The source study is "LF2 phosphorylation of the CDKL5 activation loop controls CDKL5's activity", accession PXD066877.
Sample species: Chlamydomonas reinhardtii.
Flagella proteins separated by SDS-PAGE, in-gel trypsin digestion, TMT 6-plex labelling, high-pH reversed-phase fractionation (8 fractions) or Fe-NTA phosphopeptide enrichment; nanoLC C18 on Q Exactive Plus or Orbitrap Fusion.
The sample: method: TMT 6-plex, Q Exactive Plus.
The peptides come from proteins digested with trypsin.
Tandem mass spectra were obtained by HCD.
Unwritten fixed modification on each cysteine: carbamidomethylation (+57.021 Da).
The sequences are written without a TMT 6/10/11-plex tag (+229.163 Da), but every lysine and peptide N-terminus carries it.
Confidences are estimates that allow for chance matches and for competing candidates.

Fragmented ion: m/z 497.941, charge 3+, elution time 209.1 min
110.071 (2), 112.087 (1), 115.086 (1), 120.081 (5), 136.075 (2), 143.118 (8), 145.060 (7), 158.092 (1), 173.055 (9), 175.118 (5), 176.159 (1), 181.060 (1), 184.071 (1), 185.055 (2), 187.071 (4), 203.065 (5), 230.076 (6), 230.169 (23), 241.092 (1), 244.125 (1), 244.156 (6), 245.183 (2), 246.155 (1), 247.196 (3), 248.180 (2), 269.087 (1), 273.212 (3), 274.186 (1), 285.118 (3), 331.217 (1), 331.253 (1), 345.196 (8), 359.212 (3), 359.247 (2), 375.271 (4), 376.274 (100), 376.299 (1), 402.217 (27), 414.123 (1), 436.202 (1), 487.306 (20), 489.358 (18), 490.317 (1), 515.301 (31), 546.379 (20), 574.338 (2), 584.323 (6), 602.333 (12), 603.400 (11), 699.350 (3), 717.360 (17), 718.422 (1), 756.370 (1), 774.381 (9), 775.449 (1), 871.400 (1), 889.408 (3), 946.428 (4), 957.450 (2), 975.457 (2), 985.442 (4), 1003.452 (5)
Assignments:
376.274 → y1
489.358 → y2
245.183 → y2++
546.379 → y3
603.400 → y4
718.422 → y5
775.449 → y6
345.196 → b1
402.217 → b2
515.301 → b3
602.333 → b4
717.360 → b5
774.381 → b6
889.408 → b7
946.428 → b8
1003.452 → b9
359.247 → y1-NH3
584.323 → b4-H2O
699.350 → b5-H2O
756.370 → b6-H2O
871.400 → b7-H2O
985.442 → b9-H2O
487.306 → a3
574.338 → a4
975.457 → a9
145.060 → internal DG-CO
173.055 → internal DG
185.055 → internal SD-H2O
203.065 → internal SD
230.076 → internal GN[Deamidated]G
230.169 → tag ion
Putative peptide: DGISDGN[Deamidated]GGLK (99%)
Molecular formula: C57[13C]8H108N14[15N]2O23; Monoisotopic mass: 1490.7982 Da; Matched intensity: 84%; Cleavages seen: 10 of 10; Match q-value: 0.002; Neutral mass: 1490.801 Da; Order not fixed by the main ion series: none